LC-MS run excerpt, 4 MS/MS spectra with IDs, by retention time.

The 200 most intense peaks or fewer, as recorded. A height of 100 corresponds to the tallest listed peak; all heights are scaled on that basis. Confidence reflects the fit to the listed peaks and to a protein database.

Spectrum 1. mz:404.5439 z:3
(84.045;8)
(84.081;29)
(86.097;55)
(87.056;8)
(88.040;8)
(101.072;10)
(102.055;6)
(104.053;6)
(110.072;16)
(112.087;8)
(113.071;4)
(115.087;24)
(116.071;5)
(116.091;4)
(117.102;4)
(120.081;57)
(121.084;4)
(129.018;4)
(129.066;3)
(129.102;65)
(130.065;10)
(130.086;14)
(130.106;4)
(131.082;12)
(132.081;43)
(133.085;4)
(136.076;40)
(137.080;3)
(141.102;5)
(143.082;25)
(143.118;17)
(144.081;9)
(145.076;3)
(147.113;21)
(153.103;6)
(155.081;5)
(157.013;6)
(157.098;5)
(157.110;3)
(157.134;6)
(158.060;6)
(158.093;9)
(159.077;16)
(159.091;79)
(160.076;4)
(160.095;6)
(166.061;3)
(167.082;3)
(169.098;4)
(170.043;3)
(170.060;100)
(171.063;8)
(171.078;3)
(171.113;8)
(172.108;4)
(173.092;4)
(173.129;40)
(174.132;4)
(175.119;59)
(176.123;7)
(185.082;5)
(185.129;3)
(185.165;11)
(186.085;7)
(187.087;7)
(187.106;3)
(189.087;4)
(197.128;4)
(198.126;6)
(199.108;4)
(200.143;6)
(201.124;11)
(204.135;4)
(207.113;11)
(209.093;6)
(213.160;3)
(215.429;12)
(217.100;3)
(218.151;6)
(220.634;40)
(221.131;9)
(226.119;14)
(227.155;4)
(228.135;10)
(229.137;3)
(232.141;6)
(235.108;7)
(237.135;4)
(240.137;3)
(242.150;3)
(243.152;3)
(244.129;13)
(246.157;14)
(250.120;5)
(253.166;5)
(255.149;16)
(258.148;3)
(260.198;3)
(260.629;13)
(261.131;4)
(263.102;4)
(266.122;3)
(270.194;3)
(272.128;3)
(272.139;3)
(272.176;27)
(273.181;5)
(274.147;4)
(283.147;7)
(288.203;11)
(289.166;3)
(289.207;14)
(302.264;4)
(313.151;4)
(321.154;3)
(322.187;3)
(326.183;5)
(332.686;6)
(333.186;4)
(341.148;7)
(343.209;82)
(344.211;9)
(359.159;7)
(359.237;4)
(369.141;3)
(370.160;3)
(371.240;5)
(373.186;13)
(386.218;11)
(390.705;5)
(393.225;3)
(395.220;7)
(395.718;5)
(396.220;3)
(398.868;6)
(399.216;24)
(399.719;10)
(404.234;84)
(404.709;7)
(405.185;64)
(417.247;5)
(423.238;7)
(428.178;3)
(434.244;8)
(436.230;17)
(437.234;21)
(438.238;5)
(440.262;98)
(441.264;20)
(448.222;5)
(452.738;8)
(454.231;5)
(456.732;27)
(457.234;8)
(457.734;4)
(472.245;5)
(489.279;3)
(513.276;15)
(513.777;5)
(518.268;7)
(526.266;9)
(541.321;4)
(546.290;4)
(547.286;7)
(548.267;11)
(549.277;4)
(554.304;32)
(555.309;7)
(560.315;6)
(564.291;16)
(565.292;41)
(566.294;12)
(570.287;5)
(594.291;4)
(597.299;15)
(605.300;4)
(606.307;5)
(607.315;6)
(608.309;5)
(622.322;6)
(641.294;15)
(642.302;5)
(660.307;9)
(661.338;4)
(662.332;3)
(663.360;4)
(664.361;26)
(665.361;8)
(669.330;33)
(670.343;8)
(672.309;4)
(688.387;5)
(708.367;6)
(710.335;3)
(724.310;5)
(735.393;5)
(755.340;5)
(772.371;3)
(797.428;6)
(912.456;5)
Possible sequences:
  WIDKDNPPAR: 99%
Error: +0.3 ppm
Peak labels:
  84.081 immonium K-17
  86.097 immonium L/I
  87.056 immonium N
  88.040 immonium D
  112.087 immonium R-17
  157.110 y1-18
  158.093 y1-17
  159.091 immonium W
  160.095 immonium W 13C
  172.108 y3^2
  175.119 y1
  176.123 y1 13C
  220.634 y4^2
  246.157 y2
  272.176 a2
  273.181 a2 13C
  321.154 b5-17^2
  326.183 y3-17
  343.209 y3
  344.211 y3 13C
  359.159 int(DKD)
  390.705 y7-17^2
  398.868 precursor-17^3
  399.216 y7^2
  399.719 y7^2 13C
  423.238 y4-17
  440.262 y4
  441.264 y4 13C
  448.222 y8-17^2
  456.732 y8^2
  457.234 y8^2 13C
  457.734 y8^2 13C2
  513.276 y9^2
  513.777 y9^2 13C
  526.266 b4-17
  554.304 y5
  555.309 y5 13C
  641.294 b5-17
  642.302 b5-17 13C
  669.330 y6
  755.340 b6-17
  772.371 b6
  797.428 y7
  912.456 y8

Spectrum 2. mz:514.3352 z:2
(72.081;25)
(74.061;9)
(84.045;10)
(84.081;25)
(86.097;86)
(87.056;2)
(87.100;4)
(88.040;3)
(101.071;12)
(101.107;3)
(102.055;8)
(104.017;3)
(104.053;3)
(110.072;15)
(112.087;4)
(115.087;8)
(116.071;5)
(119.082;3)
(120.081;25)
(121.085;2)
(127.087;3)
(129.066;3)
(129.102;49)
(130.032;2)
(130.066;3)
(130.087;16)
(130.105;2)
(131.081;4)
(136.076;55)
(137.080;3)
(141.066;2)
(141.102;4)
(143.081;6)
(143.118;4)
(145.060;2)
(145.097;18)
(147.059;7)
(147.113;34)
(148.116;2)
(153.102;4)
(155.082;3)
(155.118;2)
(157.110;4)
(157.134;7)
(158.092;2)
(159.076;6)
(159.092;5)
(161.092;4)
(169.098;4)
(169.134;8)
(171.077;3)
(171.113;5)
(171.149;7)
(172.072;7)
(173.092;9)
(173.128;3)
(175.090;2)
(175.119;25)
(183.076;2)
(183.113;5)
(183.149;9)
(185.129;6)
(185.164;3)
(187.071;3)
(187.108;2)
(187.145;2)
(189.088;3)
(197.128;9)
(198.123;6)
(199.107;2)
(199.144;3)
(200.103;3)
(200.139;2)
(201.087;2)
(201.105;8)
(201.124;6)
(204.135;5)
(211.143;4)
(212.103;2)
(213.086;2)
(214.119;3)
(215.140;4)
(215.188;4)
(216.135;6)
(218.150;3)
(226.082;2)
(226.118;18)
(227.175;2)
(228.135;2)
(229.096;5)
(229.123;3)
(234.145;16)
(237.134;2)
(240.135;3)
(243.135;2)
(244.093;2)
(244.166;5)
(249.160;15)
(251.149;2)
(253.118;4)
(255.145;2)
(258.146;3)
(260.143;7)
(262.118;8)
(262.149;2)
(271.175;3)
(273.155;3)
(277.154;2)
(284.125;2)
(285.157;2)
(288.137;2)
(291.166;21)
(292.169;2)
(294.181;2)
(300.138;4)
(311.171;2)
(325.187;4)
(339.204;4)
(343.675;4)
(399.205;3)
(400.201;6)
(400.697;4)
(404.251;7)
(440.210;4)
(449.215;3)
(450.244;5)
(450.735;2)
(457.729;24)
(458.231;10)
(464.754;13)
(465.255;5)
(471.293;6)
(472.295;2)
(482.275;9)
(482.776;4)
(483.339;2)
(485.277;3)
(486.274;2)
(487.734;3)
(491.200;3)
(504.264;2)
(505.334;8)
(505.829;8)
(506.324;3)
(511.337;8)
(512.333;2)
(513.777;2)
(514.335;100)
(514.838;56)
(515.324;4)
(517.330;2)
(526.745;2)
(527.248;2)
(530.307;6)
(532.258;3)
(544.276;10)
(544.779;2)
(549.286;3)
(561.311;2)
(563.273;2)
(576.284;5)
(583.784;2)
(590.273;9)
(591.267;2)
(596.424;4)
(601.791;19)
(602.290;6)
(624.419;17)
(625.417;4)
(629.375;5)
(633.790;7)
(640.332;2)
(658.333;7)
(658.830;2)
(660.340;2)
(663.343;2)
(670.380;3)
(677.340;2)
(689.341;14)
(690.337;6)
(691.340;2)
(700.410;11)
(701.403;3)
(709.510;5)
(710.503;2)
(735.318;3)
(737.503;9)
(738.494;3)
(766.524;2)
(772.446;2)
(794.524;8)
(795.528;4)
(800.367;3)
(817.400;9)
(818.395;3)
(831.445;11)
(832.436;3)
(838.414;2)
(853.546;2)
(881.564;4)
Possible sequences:
  RVVGVLLGSK: 99%
Error: +0.9 ppm
Peak labels:
  72.081 immonium V
  84.081 immonium K-17
  86.097 immonium L/I
  87.100 immonium L/I 13C
  101.107 immonium K
  112.087 immonium R-17
  129.102 y1-18
  130.087 y1-17
  147.113 y1
  148.116 y1 13C
  216.135 y2-18
  234.145 y2
  240.135 int(LGS-18)
  258.146 int(LGS)
  273.155 y3-18
  291.166 y3
  292.169 y3 13C
  404.251 y4
  483.339 a5
  505.334 precursor-18^2
  511.337 b5
  514.335 precursor^2
  514.838 precursor^2 13C
  517.330 y5
  596.424 a6
  624.419 b6
  625.417 b6 13C
  709.510 a7
  737.503 b7
  794.524 b8
  795.528 b8 13C
  853.546 y9-18
  881.564 b9

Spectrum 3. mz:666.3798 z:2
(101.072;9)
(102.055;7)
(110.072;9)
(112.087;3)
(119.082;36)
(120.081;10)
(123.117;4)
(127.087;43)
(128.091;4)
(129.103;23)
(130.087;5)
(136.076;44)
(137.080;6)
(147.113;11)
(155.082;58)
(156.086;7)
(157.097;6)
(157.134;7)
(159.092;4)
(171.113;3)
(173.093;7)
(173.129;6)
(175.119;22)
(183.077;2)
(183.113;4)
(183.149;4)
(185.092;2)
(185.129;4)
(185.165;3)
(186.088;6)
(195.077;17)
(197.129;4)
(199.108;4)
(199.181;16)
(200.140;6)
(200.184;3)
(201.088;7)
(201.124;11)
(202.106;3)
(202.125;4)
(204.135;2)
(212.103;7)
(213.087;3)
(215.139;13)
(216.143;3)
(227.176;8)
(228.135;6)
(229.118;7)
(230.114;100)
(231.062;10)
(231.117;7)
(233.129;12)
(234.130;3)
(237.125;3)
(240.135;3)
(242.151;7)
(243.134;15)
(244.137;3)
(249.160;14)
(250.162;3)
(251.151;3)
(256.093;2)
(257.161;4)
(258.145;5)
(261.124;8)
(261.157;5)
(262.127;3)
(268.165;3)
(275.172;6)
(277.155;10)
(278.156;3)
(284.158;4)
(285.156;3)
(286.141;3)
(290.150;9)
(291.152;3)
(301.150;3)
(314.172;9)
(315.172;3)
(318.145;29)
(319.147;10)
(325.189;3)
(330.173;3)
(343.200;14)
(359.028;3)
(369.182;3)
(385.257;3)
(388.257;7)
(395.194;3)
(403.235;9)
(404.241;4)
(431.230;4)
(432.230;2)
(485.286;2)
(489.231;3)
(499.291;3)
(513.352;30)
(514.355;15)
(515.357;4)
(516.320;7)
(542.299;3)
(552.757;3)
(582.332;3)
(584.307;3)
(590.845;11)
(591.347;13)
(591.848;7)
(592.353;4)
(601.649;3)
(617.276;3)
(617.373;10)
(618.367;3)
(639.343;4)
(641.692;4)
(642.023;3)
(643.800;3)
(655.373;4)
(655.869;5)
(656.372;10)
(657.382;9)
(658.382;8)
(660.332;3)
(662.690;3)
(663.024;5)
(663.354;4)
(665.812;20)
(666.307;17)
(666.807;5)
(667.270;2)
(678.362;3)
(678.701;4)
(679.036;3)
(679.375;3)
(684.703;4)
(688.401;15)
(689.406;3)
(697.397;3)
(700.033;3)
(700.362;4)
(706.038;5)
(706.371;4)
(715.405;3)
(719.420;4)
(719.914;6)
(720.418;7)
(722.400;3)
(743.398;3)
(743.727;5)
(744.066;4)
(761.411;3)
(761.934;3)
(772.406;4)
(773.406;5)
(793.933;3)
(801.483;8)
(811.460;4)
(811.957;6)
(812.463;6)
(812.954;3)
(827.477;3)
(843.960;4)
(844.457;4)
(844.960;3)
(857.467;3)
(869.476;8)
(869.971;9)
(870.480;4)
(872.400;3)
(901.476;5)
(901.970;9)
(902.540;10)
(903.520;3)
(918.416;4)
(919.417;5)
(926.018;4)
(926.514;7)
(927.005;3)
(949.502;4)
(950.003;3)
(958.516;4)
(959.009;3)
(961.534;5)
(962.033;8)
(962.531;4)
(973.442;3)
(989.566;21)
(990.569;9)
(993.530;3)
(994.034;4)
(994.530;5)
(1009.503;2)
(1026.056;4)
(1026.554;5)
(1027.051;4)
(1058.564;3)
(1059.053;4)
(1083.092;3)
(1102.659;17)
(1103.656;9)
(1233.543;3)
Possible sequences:
  TQLSTLATQLQK: 99%
Error: -0.4 ppm
Peak labels:
  101.072 immonium Q
  129.103 y1-18
  130.087 y1-17
  147.113 y1
  212.103 b2-18
  213.087 b2-17
  230.114 b2
  231.117 b2 13C
  257.161 y2-18
  258.145 y2-17
  275.172 y2
  301.150 int(ATQ)
  325.189 b3-18
  343.200 b3
  388.257 y3
  499.291 y4-17
  516.320 y4
  617.373 y5
  688.401 y6
  689.406 y6 13C
  697.397 b7-18
  715.405 b7
  801.483 y7
  902.540 y8
  926.514 b9-18
  989.566 y9
  990.569 y9 13C
  1102.659 y10
  1103.656 y10 13C
Likely also present: GPYLLEALDTM[+15.9949]KEPTRPTDKPLR (4+, m/z 665.10): b2 155.082, y1 175.119, b3 318.145, y3 385.257, b4 431.230, y4 513.352

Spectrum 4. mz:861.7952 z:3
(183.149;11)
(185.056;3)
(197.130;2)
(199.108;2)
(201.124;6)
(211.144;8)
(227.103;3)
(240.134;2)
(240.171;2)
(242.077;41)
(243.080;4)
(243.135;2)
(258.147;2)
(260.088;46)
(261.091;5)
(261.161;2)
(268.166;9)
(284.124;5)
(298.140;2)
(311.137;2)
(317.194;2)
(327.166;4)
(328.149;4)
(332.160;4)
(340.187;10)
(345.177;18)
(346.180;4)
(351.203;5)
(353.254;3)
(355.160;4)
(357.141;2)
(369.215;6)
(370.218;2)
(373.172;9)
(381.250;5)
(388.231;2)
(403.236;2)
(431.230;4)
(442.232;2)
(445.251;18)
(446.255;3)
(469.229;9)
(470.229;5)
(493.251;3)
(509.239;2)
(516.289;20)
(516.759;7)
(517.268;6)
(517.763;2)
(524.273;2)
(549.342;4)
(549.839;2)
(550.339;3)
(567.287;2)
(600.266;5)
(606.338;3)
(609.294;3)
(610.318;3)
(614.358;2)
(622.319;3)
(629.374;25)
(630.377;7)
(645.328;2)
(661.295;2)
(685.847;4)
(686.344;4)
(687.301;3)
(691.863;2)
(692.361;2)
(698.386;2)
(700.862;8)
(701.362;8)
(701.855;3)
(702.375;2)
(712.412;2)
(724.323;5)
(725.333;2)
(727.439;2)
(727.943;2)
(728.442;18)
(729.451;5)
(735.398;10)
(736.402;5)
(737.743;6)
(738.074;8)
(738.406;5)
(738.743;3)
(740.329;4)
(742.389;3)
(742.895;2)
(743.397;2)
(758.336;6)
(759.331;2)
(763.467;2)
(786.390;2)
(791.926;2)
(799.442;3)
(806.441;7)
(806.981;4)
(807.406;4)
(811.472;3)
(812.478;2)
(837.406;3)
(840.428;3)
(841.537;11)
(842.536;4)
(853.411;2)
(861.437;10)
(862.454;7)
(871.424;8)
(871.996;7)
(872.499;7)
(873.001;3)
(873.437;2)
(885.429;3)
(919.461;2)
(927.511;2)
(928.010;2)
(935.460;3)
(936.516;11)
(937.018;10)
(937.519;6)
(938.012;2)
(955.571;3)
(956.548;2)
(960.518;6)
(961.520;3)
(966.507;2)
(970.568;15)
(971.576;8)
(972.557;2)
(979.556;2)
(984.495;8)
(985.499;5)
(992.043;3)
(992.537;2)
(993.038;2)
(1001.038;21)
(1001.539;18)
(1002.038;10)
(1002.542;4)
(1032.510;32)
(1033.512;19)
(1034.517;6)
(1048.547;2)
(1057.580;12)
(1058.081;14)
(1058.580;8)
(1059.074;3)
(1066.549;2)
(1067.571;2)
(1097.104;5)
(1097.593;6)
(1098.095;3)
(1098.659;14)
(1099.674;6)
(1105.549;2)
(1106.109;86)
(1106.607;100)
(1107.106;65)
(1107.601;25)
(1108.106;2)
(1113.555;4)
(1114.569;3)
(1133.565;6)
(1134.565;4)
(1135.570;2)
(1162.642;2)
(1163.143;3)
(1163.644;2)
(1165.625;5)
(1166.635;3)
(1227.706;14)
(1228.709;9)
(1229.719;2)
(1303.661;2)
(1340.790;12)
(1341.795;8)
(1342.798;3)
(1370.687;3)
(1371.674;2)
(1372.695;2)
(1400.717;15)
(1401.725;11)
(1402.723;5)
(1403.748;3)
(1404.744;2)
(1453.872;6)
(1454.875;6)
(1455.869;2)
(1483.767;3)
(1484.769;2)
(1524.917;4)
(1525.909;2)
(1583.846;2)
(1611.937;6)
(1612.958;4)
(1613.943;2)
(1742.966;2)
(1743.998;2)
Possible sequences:
  GSDLPLEEMSALLEKELVIAGAAAR: 99%
Error: +0.5 ppm
Peak labels:
  183.149 int(LP-28)
  211.144 int(LP)
  240.134 int(EK-18)
  242.077 b3-18
  243.080 int(EM-18)
  243.135 int(LE)
  258.147 int(EK)
  260.088 b3
  261.091 int(EM)
  317.194 y3
  340.187 int(PLE)
  345.177 a4
  346.180 a4 13C
  355.160 b4-18
  370.218 y4-18
  373.172 b4
  388.231 y4
  445.251 y5
  446.255 y5 13C
  469.229 int(PLEE)
  470.229 int(PLEE) 13C
  516.289 y6
  600.266 int(PLEEM)
  614.358 y12^2
  629.374 y7
  630.377 y7 13C
  687.301 int(PLEEMS)
  727.439 y14^2
  727.943 y14^2 13C
  728.442 y8
  729.451 y8 13C
  807.406 b15^2
  871.996 y17^2
  872.499 y17^2 13C
  873.001 y17^2 13C2
  919.461 b17-18^2
  927.511 y18-18^2
  928.010 y18-18^2 13C
  936.516 y18^2
  937.018 y18^2 13C
  937.519 y18^2 13C2
  970.568 y10
  971.576 y10 13C
  1001.038 y19^2
  1001.539 y19^2 13C
  1002.038 y19^2 13C2
  1002.542 y19^2 13C3
  1057.580 y20^2
  1058.081 y20^2 13C
  1058.580 y20^2 13C2
  1059.074 y20^2 13C3
  1097.104 y21-18^2
  1098.659 y11
  1106.109 y21^2
  1106.607 y21^2 13C
  1107.106 y21^2 13C2
  1107.601 y21^2 13C3
  1162.642 y22^2
  1163.143 y22^2 13C
  1163.644 y22^2 13C2
  1227.706 y12
  1228.709 y12 13C
  1229.719 y12 13C2
  1340.790 y13
  1341.795 y13 13C
  1342.798 y13 13C2
  1453.872 y14
  1454.875 y14 13C
  1455.869 y14 13C2
  1524.917 y15
  1525.909 y15 13C
  1611.937 y16

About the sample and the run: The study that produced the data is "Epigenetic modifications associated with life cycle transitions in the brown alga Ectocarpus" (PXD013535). The sample is from Ectocarpus siliculosus. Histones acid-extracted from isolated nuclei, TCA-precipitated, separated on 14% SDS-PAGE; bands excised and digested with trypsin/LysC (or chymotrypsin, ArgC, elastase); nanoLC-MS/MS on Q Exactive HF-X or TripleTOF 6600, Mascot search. Enzyme used for proteolysis: trypsin. Mass spectrometer Q Exactive HF-X, fragmentation HCD.